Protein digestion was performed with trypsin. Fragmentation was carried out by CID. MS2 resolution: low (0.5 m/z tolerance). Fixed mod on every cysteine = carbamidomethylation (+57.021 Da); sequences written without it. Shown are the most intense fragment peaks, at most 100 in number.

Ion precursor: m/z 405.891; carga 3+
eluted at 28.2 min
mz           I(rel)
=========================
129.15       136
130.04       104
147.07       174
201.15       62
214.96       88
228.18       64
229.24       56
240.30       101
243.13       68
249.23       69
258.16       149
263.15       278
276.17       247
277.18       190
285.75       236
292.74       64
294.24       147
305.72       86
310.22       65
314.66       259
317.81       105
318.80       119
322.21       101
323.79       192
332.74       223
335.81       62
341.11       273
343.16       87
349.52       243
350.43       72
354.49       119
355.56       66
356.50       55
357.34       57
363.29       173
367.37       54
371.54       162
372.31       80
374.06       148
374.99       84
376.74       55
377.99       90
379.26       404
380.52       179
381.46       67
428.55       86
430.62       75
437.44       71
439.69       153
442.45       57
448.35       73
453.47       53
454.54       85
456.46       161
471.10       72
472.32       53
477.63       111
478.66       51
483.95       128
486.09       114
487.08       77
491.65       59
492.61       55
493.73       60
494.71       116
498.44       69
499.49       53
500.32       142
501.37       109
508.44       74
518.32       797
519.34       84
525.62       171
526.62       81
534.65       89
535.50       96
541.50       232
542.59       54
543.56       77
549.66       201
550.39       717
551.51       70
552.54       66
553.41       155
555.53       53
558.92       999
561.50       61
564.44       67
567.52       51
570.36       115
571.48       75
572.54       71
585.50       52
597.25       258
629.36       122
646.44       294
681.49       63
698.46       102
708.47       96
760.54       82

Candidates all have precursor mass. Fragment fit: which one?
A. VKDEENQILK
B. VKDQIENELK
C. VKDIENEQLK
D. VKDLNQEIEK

D
How many b and y ions match? 11 for A, 11 for B, 14 for C and 19 for D.

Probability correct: 0.99
Ions assigned:
m/z 147.07: y1
m/z 276.17: y2
m/z 518.32: y4
m/z 646.44: y5
m/z 323.79: y5(2+)
m/z 760.54: y6
m/z 437.44: y7(2+)
m/z 494.71: y8(2+)
m/z 558.92: y9(2+)
m/z 228.18: b2
m/z 343.16: b3
m/z 456.46: b4
m/z 570.36: b5
m/z 285.75: b5(2+)
m/z 698.46: b6
m/z 535.50: b9(2+)
m/z 129.15: y1-18
m/z 500.32: y4-18
m/z 519.34: y4 M+1